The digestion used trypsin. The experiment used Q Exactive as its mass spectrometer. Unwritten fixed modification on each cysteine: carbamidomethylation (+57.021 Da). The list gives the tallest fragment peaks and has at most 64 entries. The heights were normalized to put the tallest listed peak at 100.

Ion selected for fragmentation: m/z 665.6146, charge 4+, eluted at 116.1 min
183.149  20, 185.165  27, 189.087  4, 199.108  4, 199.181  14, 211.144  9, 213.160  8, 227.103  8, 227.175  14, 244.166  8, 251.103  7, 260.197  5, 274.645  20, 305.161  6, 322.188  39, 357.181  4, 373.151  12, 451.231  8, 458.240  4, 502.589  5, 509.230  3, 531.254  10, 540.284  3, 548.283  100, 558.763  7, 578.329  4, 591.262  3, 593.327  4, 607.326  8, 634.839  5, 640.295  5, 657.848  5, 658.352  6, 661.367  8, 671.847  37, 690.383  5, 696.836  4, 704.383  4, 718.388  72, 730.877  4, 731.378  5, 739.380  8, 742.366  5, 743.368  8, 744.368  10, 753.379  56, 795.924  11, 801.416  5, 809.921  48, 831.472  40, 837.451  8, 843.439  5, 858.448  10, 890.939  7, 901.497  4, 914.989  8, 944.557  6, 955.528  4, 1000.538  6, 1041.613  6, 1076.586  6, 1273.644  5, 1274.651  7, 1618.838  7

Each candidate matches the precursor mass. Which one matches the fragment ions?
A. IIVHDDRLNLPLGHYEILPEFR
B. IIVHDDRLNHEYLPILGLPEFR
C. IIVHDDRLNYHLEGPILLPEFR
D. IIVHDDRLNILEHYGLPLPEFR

Answer: B

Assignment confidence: 0.99
Peak assignments: 183.149 (internal LP-CO); 185.165 (internal IV-CO); 199.108 (internal PE-CO); 199.181 (a2); 211.144 (internal LP); 213.160 (internal IV); 227.103 (internal PE); 227.175 (b2); 274.645 (y4^2); 305.161 (y2-NH3); 322.188 (y2); 451.231 (y3); 502.589 (b12^3); 531.254 (y4-NH3); 540.284 (b13^3); 548.283 (y4); 578.329 (b5); 607.326 (b10^2); 661.367 (y5); 671.847 (b11^2); 718.388 (y6); 744.368 (b12-H2O^2); 753.379 (b12^2); 809.921 (b13^2); 831.472 (y7); 858.448 (b14^2); 914.989 (b15^2); 944.557 (y8); 1041.613 (y9); 1076.586 (b9); 1618.838 (b13)